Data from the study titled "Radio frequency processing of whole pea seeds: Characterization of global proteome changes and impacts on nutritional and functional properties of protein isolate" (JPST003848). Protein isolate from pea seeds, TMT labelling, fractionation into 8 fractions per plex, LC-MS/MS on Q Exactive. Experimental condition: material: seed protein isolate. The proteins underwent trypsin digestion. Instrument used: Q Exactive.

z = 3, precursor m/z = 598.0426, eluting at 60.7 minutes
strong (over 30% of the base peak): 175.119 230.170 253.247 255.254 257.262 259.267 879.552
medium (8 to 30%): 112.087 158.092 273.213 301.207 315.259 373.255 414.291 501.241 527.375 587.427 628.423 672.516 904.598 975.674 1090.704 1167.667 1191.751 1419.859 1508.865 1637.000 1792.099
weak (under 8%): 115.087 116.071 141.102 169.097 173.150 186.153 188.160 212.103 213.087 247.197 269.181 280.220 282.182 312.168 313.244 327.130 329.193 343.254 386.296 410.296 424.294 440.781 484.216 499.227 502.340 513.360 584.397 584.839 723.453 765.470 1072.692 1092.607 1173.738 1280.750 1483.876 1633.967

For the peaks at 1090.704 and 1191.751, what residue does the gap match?
The residue mass of threonine (T) is 101.048, which matches the gap of 101.047.

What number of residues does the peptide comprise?
Length: 12 residues.

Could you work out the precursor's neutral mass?
Using (m/z − 1.00728) × 3, the mass is 1791.106 Da.

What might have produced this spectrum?
[+229.1629]-K[+229.1629]LFGVSTLDVVR
Match confidence: 99%
Also possible: none in contention

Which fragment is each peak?
112.087  R-NH3 immonium
158.092  y1-NH3
175.119  y1
230.170  cleaved tag
373.255  y3
424.294  b3 2+
502.340  b5 2+
587.427  b1
672.516  a2
904.598  b4
1072.692  b6-H2O
1090.704  b6
1092.607  y10
1173.738  b7-H2O
1191.751  b7
1419.859  b9
1792.099  precursor

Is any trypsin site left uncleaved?
Number missed: 1, directly after K1.